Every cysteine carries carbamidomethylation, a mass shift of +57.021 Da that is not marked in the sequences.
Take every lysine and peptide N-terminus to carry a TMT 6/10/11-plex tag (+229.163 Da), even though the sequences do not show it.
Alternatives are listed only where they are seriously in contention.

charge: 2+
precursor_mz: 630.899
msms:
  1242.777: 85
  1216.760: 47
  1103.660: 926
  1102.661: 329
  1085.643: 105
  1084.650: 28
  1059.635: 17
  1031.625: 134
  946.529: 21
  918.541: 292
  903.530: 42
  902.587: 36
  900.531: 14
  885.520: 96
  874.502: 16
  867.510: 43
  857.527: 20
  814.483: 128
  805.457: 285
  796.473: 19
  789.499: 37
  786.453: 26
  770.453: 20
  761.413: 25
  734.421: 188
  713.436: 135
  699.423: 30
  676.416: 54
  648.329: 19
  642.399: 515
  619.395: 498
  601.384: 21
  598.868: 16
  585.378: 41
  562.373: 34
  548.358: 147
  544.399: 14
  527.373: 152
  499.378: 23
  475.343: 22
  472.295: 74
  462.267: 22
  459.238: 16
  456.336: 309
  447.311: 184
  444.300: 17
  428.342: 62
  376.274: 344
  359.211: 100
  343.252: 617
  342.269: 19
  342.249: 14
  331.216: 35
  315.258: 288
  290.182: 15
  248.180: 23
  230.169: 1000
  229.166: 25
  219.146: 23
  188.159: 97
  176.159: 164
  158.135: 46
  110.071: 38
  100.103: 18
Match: LLADATAK
ID confidence: 0.99
Mods: only the fixed ones; Elemental formula: C51[13C]8H103N11[15N]2O16; Calculated monoisotopic mass: 1259.7855 Da; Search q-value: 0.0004; Protein match: Talin (NEMVEDRAFT_v1g159935, A7RL15); Location: 879-886; Organism: Nematostella vectensis; Neutral mass: 1259.783 Da; Order taken from the database: none
Peak labels: 230.169 -> intact tag | 315.258 -> a(1) | 343.252 -> b(1) | 376.274 -> y(1) | 428.342 -> a(2) | 447.311 -> y(2) | 456.336 -> b(2) | 499.378 -> a(3) | 527.373 -> b(3) | 548.358 -> y(3) | 601.384 -> y(4)-H2O | 619.395 -> y(4) | 642.399 -> b(4) | 713.436 -> b(5) | 734.421 -> y(5) | 796.473 -> b(6)-H2O | 805.457 -> y(6) | 814.483 -> b(6) | 857.527 -> a(7) | 867.510 -> b(7)-H2O | 885.520 -> b(7) | 900.531 -> y(7)-H2O | 918.541 -> y(7)

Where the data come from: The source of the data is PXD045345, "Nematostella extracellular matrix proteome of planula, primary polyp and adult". Biological source: Nematostella vectensis. The sample: material: decellularized mesoglea (extracellular matrix). Proteins were digested with trypsin. MS used: Q Exactive.